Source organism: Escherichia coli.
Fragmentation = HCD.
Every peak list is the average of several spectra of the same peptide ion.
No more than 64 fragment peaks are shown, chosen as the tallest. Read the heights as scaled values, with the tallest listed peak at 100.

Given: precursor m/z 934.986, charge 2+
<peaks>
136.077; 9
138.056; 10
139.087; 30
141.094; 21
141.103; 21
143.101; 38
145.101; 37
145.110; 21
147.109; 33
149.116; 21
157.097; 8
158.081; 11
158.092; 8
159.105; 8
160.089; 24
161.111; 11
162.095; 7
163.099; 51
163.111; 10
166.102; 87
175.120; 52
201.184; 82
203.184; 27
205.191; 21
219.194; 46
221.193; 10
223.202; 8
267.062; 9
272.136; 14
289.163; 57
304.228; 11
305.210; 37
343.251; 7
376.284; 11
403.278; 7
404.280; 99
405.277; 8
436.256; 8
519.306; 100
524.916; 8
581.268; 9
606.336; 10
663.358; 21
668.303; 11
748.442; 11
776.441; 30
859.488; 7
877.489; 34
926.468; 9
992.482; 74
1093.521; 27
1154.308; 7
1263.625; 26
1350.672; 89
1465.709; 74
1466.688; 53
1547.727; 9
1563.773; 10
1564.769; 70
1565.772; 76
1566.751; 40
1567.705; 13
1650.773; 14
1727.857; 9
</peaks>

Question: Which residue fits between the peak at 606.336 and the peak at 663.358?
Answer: The difference is 57.022, which corresponds to glycine (G), residue mass 57.021.

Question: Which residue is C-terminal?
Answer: That is arginine (R).

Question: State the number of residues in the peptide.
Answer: Residues: 14.

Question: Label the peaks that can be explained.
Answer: 175.12 y1; 289.16 y2; 581.27 y4; 668.30 y5; 992.48 y8; 1093.52 y9; 1263.63 y11; 1350.67 y12; 1465.71 y13; 404.28 b1; 519.31 b2; 606.34 b3; 663.36 b4; 776.44 b5; 877.49 b6; 158.09 y1-NH3; 272.14 y2-NH3; 859.49 b6-H2O; 1563.77 b12-NH3; 376.28 a1; 748.44 a5; 926.47 prec-NH3^2; 136.08 immonium Y; 305.21 intact tag; 405.28 b1 M+1; 1466.69 y13 M+1

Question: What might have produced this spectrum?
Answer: [iTRAQ8plex]-VDSGLTPLNSYENR
Est. probability: 0.99
Other candidates: none close

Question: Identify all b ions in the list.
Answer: b1, b2, b3, b4, b5 and b6.

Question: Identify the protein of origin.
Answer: Stress response kinase A (srkA, P0C0K3), residues 27 to 40.

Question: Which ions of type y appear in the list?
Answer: y1, y2, y4, y5, y8, y9, y11, y12 and y13.